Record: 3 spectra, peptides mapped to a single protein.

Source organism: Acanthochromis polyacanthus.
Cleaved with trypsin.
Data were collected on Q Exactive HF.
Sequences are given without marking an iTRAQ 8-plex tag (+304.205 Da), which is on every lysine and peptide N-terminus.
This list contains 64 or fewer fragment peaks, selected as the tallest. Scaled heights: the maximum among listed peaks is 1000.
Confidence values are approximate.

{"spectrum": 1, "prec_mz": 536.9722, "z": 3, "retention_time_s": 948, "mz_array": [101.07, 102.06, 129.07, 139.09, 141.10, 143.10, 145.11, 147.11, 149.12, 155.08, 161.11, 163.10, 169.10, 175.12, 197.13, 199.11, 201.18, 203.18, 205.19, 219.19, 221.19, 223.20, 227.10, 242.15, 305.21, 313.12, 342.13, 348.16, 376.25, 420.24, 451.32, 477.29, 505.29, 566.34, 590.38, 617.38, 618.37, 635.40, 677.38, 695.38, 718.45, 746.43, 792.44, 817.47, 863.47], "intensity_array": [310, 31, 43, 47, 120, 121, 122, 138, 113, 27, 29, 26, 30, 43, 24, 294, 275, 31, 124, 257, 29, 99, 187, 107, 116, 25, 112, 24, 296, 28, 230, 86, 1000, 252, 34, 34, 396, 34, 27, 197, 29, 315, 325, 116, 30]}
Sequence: AEIQAPEDK 99%
Marked peaks: 101.07: immonium Q, 102.06: immonium E, 141.10: int(AP-CO), 169.10: int(AP), 199.11: int(PE-CO), 227.10: int(PE), 242.15: int(IQ), 305.21: whole tag, 342.13: int(PED), 376.25: b1, 451.32: y1, 477.29: a2, 505.29: b2, 566.34: y2, 590.38: a3, 618.37: b3, 677.38: y3-H2O, 695.38: y3, 746.43: b4, 792.44: y4, 817.47: b5, 863.47: y5

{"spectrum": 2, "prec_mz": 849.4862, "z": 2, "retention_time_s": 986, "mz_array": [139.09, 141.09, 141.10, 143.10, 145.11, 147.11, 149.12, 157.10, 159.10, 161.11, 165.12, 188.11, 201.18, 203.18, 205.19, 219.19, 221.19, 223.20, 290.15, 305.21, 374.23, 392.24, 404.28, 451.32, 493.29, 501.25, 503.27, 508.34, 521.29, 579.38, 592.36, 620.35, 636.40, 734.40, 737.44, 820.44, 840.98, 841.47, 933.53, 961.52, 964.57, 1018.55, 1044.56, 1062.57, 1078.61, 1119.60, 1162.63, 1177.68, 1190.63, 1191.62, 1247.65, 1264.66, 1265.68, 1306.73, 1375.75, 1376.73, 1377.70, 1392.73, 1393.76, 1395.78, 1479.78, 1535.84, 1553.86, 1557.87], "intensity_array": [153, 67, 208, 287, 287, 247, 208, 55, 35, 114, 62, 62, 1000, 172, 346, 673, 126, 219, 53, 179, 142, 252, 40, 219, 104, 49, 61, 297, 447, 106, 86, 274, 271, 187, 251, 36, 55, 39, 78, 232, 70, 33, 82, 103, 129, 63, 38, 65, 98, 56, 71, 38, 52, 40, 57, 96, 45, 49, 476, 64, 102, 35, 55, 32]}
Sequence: SEVNNLTGAGK 99%
Marked peaks: 305.21: whole tag, 392.24: b1, 451.32: y1, 493.29: a2, 503.27: b2-H2O, 508.34: y2, 521.29: b2, 579.38: y3, 592.36: a3, 620.35: b3, 636.40: y4, 734.40: b4, 737.44: y5, 933.53: a6, 961.52: b6, 964.57: y7, 1044.56: b7-H2O, 1062.57: b7, 1078.61: y8, 1119.60: b8, 1162.63: a9, 1177.68: y9, 1190.63: b9, 1247.65: b10, 1306.73: y10

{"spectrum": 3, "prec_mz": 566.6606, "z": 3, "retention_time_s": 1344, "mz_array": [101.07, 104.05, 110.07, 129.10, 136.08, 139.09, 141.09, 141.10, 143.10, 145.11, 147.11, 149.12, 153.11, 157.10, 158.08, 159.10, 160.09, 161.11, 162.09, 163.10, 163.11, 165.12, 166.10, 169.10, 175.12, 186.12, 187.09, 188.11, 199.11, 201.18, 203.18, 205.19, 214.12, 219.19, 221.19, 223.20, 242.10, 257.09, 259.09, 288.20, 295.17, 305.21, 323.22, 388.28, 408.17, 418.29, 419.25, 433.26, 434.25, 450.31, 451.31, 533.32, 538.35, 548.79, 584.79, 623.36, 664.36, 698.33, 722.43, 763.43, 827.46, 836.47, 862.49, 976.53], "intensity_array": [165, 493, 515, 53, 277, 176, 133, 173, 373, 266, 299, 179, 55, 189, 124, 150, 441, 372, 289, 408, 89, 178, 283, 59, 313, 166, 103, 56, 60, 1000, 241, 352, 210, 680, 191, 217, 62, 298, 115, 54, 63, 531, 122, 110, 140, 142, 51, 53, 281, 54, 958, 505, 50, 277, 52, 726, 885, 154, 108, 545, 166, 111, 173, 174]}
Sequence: EVMVVNVGDK 99%
Marked peaks: 104.05: immonium M, 305.21: whole tag, 434.25: b1, 451.31: y1, 533.32: b2, 623.36: y3, 664.36: b3, 722.43: y4, 763.43: b4, 836.47: y5, 862.49: b5, 976.53: b6

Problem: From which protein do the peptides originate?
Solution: ATP synthase subunit gamma (A0A3Q1FEA9).

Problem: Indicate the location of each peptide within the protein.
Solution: AEIQAPEDK (75-83), SEVNNLTGAGK (112-122), EVMVVNVGDK (123-132).

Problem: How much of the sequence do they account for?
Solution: The covered part amounts to 30 of 293 residues (10%).